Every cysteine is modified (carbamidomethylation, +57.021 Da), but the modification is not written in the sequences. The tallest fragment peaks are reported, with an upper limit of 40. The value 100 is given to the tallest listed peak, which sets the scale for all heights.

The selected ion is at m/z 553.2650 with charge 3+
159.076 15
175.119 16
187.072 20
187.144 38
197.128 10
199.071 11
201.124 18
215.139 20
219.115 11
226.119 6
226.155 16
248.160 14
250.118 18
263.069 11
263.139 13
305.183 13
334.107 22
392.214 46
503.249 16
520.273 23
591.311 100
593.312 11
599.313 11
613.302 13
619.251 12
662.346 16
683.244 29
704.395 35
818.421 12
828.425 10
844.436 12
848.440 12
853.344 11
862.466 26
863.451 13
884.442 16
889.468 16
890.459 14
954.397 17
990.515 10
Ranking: no reliable match
Neutral mass: 1656.773 Da

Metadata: Protease: trypsin. Recorded on Q Exactive.